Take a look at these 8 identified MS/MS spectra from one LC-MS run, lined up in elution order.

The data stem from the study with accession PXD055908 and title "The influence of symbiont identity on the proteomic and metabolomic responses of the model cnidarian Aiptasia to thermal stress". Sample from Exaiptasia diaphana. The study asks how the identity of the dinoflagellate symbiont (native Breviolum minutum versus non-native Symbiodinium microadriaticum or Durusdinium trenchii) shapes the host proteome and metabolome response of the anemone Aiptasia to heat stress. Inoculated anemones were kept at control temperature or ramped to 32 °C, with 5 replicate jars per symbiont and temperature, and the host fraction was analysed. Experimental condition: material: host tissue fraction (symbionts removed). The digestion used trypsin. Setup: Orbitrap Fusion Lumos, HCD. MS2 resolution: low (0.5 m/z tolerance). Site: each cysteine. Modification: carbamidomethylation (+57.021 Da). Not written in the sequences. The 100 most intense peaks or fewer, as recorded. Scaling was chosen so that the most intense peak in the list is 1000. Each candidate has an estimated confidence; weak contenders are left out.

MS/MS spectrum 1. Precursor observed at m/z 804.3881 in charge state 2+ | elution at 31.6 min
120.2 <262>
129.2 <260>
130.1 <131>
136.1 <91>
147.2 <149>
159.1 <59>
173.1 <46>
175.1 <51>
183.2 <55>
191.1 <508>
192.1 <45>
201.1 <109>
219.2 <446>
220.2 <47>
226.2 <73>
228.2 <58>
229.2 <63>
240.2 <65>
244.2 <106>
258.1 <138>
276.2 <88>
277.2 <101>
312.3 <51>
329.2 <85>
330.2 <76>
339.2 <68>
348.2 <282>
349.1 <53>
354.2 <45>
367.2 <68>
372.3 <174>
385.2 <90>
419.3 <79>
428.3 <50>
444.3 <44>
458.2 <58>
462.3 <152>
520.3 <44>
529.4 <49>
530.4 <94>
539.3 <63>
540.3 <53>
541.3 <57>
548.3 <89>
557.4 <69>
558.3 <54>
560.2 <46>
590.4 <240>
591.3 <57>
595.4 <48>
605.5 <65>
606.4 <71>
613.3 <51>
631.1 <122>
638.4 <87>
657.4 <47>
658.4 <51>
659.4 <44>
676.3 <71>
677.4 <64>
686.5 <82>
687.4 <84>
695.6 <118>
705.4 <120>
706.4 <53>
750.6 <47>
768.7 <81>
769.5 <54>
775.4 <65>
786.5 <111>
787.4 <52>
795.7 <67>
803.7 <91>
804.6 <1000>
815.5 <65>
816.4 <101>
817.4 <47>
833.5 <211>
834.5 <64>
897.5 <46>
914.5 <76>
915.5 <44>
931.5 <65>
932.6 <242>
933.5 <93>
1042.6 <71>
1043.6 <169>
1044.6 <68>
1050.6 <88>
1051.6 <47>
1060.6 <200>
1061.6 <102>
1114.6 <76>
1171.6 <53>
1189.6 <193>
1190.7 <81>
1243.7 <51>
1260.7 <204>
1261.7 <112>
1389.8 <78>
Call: AFEAEQVQDKWEK
Confidence in the match: 99%
Not ruled out: none found
Labelled peaks: 191.1 is a2; 219.2 is b2; 348.2 is b3; 120.2 is immonium F; 129.2 is y1-18; 932.6 is y7; 590.4 is y4; 833.5 is y6; 1260.7 is y10; 1060.6 is y8; 1189.6 is y9; 1043.6 is y8-17; 462.3 is y3; 147.2 is y1; 631.1 is y10^2+; 705.4 is y5; 695.6 is y11^2+; 1261.7 is y10 13C; 201.1 is b2-18; 1061.6 is y8 13C; 816.4 is y6-17; 933.5 is y7 13C; 548.3 is b5; 276.2 is y2; 687.4 is y5-18; 1190.7 is y9 13C; 419.3 is b4; 1389.8 is y11; 1042.6 is y8-18; 676.3 is b6; 1044.6 is y8-17 13C; 795.7 is parent-18^2+; 775.4 is b7; 815.5 is y6-18; 834.5 is y6 13C; 159.1 is immonium W; 591.3 is y4 13C; 1171.6 is y9-18; 706.4 is y5 13C; 1243.7 is y10-17; 658.4 is b6-18; 595.4 is y9^2+; 817.4 is y6-17 13C; 520.3 is a5; 444.3 is y3-18

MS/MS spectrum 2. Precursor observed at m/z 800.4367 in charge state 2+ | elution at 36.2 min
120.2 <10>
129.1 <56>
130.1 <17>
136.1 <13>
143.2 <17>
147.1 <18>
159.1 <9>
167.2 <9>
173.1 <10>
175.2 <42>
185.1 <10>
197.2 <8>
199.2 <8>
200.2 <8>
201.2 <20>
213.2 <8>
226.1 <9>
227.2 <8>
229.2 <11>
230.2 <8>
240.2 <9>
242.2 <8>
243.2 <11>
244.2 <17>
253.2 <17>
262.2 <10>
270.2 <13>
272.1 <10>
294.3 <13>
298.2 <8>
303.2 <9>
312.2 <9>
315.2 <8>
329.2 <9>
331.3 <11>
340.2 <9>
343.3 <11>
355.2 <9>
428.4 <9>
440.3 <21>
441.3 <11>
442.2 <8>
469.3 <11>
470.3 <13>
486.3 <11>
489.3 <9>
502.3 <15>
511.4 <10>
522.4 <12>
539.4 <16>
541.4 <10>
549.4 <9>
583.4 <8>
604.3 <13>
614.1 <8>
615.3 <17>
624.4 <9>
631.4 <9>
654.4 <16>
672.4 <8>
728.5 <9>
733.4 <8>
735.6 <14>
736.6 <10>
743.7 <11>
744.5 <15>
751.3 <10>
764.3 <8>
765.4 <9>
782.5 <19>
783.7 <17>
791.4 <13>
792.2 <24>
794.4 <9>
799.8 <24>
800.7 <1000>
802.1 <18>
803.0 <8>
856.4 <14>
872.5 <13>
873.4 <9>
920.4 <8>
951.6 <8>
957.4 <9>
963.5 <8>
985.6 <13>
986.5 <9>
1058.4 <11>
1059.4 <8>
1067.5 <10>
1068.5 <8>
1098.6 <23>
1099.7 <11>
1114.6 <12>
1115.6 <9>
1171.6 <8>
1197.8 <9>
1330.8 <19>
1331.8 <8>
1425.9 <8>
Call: IRSEEIQIEVVER
Confidence in the match: 99%
Not ruled out: none found
Labelled peaks: 175.2 is y1; 1098.6 is b9; 1330.8 is y11; 253.2 is b2-17; 615.3 is b5; 744.5 is y6; 502.3 is y4; 856.4 is b7; 270.2 is b2; 872.5 is y7; 791.4 is parent-18^2+; 985.6 is y8; 1114.6 is y9; 486.3 is b4; 469.3 is b4-17; 1099.7 is b9 13C; 728.5 is b6; 873.4 is y7 13C; 631.4 is y5; 986.5 is y8 13C; 340.2 is b3-17; 1197.8 is b10; 329.2 is a3; 1115.6 is y9 13C; 242.2 is a2; 951.6 is b8-18; 1425.9 is b12; 1331.8 is y11 13C

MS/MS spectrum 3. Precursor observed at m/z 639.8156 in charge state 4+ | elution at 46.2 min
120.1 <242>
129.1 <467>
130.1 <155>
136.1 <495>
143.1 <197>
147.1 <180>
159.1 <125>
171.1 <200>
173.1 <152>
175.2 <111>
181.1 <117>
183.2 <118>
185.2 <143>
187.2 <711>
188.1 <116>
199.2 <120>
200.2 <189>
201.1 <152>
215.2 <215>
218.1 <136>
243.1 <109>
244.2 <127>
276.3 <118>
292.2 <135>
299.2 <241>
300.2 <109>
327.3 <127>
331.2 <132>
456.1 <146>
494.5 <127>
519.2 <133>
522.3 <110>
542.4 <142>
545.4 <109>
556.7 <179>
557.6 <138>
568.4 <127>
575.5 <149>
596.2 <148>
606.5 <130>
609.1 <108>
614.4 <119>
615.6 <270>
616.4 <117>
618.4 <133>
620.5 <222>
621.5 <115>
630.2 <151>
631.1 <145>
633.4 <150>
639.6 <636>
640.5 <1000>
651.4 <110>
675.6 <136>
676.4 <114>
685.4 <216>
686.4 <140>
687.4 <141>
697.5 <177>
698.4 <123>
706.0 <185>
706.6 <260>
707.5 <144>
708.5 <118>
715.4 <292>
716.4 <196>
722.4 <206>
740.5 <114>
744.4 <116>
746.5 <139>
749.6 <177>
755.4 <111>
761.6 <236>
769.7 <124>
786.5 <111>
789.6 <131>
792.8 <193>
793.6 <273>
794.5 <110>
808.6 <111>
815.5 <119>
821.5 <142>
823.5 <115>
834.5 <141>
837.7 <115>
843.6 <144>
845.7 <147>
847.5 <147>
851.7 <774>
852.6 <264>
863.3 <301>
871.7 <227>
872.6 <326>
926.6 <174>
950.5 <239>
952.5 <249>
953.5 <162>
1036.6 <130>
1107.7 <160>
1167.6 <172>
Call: KLQEDTVGTSEEGAGKGFLDFAEK
Confidence in the match: 99%
Not ruled out: none found
Labelled peaks: 129.1 is y1-18; 715.4 is b6; 120.1 is immonium F; 620.5 is y12^2+; 722.4 is y6; 147.1 is y1; 749.6 is y14^2+; 926.6 is y8; 843.6 is y16^2+; 1036.6 is y9-18; 494.5 is y4; 614.4 is b5; 276.3 is y2

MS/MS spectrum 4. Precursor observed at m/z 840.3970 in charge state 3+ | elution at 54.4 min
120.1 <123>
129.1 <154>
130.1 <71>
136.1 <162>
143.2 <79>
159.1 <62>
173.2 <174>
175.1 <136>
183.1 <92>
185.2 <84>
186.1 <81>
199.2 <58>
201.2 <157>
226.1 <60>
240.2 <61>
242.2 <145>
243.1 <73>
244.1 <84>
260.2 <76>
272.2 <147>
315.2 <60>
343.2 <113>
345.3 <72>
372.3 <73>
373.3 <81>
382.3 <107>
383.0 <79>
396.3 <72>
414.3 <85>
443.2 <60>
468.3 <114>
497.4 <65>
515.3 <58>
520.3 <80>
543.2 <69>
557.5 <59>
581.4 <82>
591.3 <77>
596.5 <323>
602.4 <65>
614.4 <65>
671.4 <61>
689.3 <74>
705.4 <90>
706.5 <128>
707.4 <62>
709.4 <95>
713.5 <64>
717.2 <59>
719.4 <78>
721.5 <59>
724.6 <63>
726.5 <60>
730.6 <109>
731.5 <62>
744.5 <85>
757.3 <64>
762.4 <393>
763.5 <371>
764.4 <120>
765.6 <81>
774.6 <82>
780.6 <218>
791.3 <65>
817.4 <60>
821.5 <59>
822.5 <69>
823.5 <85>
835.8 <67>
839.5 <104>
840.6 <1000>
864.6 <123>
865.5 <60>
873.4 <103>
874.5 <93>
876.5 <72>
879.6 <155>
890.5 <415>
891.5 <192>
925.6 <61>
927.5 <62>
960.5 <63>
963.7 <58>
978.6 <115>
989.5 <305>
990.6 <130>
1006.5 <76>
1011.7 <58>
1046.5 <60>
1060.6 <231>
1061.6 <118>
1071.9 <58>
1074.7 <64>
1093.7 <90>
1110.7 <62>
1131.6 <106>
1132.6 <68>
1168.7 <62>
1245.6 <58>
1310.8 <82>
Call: TVAAATQTLCDAANAAVQGNASEER
Confidence in the match: 99%
Not ruled out: none found
Labelled peaks: 890.5 is y8; 762.4 is y7; 989.5 is y9; 1060.6 is y10; 891.5 is y8 13C; 173.2 is a2; 201.2 is b2; 879.6 is b18^2+; 272.2 is b3; 175.1 is y1; 990.6 is y9 13C; 1061.6 is y10 13C; 343.2 is b4; 730.6 is b15^2+; 1131.6 is y11; 873.4 is y8-17; 183.1 is b2-18; 705.4 is y6; 414.3 is b5; 744.5 is b8; 520.3 is y4; 591.3 is y5; 396.3 is b5-18; 497.4 is b6-18; 602.4 is b12^2+; 315.2 is a4; 721.5 is b15-18^2+; 515.3 is b6; 1245.6 is y12

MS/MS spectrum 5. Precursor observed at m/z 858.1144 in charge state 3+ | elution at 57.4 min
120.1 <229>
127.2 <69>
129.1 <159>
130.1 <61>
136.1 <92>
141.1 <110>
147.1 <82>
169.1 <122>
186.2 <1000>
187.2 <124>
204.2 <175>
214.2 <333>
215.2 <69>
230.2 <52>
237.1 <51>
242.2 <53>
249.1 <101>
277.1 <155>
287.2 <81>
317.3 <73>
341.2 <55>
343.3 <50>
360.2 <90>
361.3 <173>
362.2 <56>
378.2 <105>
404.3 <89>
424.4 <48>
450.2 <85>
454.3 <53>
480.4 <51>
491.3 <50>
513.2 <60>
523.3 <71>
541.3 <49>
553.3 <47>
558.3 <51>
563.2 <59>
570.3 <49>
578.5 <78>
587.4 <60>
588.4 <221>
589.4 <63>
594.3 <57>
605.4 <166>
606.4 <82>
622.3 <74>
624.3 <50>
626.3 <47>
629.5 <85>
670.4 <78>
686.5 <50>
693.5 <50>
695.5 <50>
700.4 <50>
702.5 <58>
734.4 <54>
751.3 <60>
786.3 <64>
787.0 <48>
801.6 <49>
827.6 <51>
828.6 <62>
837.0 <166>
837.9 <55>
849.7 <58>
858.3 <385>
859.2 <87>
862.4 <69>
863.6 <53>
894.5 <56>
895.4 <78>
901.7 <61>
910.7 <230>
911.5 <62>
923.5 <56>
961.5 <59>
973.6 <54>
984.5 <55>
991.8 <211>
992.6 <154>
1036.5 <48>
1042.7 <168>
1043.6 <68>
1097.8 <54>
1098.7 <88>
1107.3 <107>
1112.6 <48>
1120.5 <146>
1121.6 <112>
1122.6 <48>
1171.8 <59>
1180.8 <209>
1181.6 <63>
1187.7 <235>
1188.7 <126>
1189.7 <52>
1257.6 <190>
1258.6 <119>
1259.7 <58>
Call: QKGM(+15.99)APTTQITIVPENIEPVDFK
Confidence in the match: 99%
Not ruled out: none found
Labelled peaks: 1187.7 is y10; 120.1 is immonium F; 605.4 is y5; 129.1 is y1-18 or b2^2+; 277.1 is y2-17; 1188.7 is y10 13C; 629.5 is b6; 147.1 is y1; 606.4 is y5 13C; 961.5 is y8; 984.5 is b18^2+; 734.4 is y6; 693.5 is b13^2+; 700.4 is y12^2+

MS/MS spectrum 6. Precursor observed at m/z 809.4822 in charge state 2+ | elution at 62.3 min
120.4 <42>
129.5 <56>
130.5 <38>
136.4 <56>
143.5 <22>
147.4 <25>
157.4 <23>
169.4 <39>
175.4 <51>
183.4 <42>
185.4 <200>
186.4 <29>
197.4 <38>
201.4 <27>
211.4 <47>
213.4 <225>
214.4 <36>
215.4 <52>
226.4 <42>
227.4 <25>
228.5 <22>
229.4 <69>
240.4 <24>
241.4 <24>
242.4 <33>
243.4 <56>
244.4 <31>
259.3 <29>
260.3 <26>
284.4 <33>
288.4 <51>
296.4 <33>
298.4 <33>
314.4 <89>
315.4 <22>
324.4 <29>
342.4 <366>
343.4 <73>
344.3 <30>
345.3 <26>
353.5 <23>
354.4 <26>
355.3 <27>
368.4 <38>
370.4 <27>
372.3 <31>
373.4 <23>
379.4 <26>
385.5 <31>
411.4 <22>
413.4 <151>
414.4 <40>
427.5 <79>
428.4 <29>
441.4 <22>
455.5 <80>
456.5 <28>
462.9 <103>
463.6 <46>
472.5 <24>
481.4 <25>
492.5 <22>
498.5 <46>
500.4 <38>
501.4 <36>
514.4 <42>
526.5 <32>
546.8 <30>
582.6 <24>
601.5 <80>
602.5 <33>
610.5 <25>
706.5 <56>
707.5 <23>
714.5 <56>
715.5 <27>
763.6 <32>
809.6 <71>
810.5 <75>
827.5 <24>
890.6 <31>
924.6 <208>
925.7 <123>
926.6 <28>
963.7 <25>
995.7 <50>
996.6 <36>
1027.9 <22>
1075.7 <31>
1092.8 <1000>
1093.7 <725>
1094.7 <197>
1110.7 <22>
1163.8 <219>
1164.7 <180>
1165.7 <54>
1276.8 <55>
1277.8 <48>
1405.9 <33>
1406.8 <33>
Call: IVEIAPAPLISPELR
Confidence in the match: 99%
Not ruled out: none found
Labelled peaks: 1092.8 is y10; 1093.7 is y10 13C; 342.4 is b3; 213.4 is b2; 1163.8 is y11; 924.6 is y8; 185.4 is a2; 1164.7 is y11 13C; 925.7 is y8 13C; 462.9 is y8^2+; 314.4 is a3; 601.5 is y5; 455.5 is b4; 427.5 is a4; 714.5 is y6; 288.4 is y2; 995.7 is y9; 514.4 is y4; 996.6 is y9 13C; 602.5 is y5 13C; 1406.8 is y13 13C; 1405.9 is y13; 763.6 is a8; 526.5 is b5; 456.5 is b4 13C; 715.5 is y6 13C

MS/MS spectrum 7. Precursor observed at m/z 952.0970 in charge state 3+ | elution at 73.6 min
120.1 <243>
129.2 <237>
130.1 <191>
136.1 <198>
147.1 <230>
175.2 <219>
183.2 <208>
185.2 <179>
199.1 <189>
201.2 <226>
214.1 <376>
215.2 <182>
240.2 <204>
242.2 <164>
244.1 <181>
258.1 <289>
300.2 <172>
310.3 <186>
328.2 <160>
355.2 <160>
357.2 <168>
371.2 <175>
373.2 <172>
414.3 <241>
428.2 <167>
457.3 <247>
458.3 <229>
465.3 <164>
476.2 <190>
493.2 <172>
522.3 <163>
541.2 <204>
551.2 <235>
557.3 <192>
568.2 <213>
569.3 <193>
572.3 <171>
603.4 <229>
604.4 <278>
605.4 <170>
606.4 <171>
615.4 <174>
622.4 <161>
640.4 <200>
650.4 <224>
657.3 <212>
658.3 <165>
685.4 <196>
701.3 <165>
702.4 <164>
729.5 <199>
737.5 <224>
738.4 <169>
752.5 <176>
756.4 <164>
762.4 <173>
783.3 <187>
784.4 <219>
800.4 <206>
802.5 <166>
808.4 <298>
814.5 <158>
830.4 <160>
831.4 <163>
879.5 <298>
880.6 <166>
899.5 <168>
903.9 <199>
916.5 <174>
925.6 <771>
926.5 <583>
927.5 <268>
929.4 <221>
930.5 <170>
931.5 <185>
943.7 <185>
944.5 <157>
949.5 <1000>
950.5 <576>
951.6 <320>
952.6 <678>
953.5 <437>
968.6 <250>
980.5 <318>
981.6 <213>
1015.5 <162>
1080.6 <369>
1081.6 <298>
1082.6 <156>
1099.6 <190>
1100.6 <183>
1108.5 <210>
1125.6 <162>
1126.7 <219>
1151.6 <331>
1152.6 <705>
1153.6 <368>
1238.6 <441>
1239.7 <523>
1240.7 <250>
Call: VNVDENEETSEAEGISAMPTFFFYK
Confidence in the match: 99%
Not ruled out: none found
Labelled peaks: 949.5 is y7; 950.5 is y7 13C; 1238.6 is y10; 214.1 is b2; 1080.6 is y8; 1151.6 is y9; 1081.6 is y8 13C; 604.4 is y4; 457.3 is y3; 120.1 is immonium F; 129.2 is y1-18; 147.1 is y1; 929.4 is b8; 800.4 is b7; 136.1 is immonium Y; 557.3 is b5; 783.3 is b7-17; 310.3 is y2; 931.5 is y7-18; 752.5 is b14^2+; 428.2 is b4

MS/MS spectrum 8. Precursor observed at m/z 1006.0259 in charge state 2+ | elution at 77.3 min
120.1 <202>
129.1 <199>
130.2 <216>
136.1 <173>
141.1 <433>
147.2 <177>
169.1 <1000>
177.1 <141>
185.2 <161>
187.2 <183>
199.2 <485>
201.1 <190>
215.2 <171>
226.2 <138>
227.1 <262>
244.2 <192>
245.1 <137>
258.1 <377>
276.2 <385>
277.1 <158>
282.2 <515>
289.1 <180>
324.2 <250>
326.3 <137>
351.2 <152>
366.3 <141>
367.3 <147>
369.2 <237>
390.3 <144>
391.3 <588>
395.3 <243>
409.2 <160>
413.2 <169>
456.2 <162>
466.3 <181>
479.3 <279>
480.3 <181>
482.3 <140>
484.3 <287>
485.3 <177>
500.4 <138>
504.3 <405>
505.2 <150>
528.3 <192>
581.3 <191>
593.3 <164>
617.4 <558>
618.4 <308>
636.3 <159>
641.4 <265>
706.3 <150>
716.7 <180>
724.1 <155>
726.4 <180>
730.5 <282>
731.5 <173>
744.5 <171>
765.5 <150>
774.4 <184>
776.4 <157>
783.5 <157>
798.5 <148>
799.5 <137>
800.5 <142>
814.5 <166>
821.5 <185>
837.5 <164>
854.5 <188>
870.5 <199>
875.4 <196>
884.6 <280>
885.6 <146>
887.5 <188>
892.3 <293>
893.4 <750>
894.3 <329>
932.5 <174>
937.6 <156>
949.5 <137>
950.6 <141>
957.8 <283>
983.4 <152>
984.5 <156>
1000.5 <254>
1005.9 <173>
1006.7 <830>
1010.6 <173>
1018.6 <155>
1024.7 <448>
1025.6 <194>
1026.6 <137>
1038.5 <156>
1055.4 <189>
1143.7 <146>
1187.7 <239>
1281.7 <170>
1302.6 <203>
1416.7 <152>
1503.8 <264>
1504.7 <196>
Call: LLPALSDNYMYLLIDEK
Confidence in the match: 99%
Not ruled out: none found
Labelled peaks: 893.4 is y7; 391.3 is y3; 617.4 is y5; 199.2 is a2; 1024.7 is y8; 504.3 is y4; 276.2 is y2; 894.3 is y7 13C; 730.5 is y6; 1503.8 is y12; 227.1 is b2; 324.2 is b3; 395.3 is b4; 1187.7 is y9; 129.1 is y1-18; 1504.7 is y12 13C; 1025.6 is y8 13C; 147.2 is y1; 731.5 is y6 13C; 136.1 is immonium Y; 1281.7 is b11; 1416.7 is y11; 505.2 is y4 13C; 367.3 is a4; 949.5 is y16^2+